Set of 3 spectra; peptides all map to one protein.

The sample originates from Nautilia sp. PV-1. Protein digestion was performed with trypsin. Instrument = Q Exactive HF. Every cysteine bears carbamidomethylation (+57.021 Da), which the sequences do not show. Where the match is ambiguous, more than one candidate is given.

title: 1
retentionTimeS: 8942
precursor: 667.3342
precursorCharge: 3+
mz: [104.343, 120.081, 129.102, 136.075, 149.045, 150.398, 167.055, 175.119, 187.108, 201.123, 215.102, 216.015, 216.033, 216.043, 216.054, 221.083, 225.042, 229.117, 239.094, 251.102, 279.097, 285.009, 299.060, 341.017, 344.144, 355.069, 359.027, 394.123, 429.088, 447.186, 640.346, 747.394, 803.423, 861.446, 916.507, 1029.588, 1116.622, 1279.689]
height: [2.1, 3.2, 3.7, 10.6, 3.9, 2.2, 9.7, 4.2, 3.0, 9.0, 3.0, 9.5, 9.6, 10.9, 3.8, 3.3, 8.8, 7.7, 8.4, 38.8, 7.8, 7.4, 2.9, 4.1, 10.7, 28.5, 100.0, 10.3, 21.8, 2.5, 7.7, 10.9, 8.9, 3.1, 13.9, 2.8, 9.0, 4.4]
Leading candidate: DYDIDVYSIIEKELER
P(correct): 99%
Competing matches: none in contention
Assignments: immonium Y at 136.075, y1 at 175.119, a2 at 251.102, b2 at 279.097, int. DID at 344.144, b3 at 394.123, y10(2+) at 640.346, y12(2+) at 747.394, y6 at 803.423, y14(2+) at 861.446, y7 at 916.507, y8 at 1029.588, y9 at 1116.622, y10 at 1279.689

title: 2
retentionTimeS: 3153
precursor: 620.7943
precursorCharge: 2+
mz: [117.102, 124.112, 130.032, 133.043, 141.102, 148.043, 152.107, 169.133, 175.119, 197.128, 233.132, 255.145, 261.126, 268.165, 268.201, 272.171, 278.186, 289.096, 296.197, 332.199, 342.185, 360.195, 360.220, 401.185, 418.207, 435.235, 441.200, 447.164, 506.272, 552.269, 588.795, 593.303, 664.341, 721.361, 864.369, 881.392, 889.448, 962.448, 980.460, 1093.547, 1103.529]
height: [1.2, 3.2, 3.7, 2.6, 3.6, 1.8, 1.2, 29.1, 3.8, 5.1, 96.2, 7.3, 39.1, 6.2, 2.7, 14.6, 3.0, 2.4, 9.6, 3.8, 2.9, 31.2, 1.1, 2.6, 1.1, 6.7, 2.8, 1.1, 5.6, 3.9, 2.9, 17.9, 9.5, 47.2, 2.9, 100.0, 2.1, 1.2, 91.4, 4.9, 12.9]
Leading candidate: M[+15.9949]IVCGASAYPR
P(correct): 99%
Competing matches: none in contention
Assignments: immonium C(cam) at 133.043, y1 at 175.119, b2-CH4SO at 197.128, a2 at 233.132, y2-NH3 at 255.145, b2 at 261.126, y2 at 272.171, int. CGA at 289.096, b3-CH4SO at 296.197, a3 at 332.199, b3-H2O at 342.185, b3 at 360.195, y3-NH3 at 418.207, y3 at 435.235, y8(2+) at 441.200, y4 at 506.272, prec-CH4SO(2+) at 588.795, y5 at 593.303, y6 at 664.341, y7 at 721.361, y8-NH3 at 864.369, y8 at 881.392, y9-H2O at 962.448, y9 at 980.460, y10 at 1093.547

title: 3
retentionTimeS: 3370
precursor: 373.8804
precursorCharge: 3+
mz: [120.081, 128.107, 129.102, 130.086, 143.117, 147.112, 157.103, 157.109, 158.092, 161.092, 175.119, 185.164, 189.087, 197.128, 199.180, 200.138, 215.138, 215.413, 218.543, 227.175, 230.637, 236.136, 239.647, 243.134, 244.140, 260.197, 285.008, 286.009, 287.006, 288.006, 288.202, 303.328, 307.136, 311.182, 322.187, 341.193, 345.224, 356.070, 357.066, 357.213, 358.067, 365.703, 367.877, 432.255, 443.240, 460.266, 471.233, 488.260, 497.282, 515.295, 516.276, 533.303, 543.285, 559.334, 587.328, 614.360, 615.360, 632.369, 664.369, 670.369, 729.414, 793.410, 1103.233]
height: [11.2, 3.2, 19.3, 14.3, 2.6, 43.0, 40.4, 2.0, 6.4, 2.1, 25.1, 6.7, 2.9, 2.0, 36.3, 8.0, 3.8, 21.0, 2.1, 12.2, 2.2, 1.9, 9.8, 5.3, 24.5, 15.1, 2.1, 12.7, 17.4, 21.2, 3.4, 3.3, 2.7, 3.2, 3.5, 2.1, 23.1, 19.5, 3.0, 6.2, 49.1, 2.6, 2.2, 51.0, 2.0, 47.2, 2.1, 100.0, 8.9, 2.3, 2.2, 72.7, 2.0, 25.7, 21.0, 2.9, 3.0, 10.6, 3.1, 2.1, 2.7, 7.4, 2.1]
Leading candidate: RSPFVTSGIR
P(correct): 99%
Competing matches: none in contention
Assignments: immonium F at 120.081, y1-H2O at 157.109, y1-NH3 at 158.092, int. TS-CO at 161.092, y1 at 175.119, int. TS at 189.087, b2 at 244.140, y2 at 288.202, b3 at 341.193, y3 at 345.224, prec-H2O(3+) at 367.877, y4 at 432.255, a4 at 460.266, b4-NH3 at 471.233, b4 at 488.260, y5-H2O at 515.295, y5-NH3 at 516.276, y5 at 533.303, a5 at 559.334, b5 at 587.328, y6-H2O at 614.360, y6 at 632.369, b6-H2O at 670.369

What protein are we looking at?
Serine hydroxymethyltransferase (glyA, B9L9J3, Nautilia profundicola).

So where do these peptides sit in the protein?
DYDIDVYSIIEKELER (5-20), MIVCGASAYPR (165-175), RSPFVTSGIR (348-357).

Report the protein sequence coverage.
The sequence coverage is 37 of 415 residues, equal to 9%.